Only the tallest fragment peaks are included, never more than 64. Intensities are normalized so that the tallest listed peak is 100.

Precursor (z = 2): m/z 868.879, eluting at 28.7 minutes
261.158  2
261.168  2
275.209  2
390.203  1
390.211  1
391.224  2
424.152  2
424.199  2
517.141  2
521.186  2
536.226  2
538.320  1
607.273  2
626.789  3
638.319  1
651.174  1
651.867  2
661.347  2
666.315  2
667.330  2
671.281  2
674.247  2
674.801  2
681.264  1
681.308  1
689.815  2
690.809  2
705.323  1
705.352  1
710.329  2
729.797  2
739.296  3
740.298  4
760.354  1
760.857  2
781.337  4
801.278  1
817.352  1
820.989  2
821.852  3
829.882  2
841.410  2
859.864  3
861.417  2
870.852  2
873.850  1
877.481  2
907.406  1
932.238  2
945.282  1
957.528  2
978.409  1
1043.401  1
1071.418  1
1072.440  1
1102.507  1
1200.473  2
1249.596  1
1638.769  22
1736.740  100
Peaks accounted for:
  275.209 y(2) +KK
  661.347 y(5) +EQE
  1071.418 y(8) +DS(ph)Q
  536.226 y(8)++
  1200.473 y(9) +E
  261.158 b(2) +FI
  390.203 b(3) +E
  666.315 b(5) +FE
  781.337 b(6) +D
  1102.507 y(9)-H3PO4
  689.815 y(11)-H3PO4++
  729.797 y(11)-H2O++
  978.409 b(8)-H3PO4
  638.319 a(5)
  859.864 p-H2O++
  1736.740 p
Possible sequences: {"FIEFEDS(ph)QEQEKK": "90%"}
Modifications: phosphorylation on S7
Molecular formula: C73H110N17O30P
Calculated monoisotopic mass: 1735.7342 Da
Matched intensity: 56%
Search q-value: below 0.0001
Precursor neutral mass: 1735.743 Da
Residues the ladder does not order: F1-I2, S7-Q8, E9-E11

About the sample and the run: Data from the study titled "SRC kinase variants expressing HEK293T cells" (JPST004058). Derived from Homo sapiens. Sample conditions: strain: HEK293T; material: cell lysate; extract: TiO2 phosphopeptide enrichment. Protein digestion was performed with trypsin.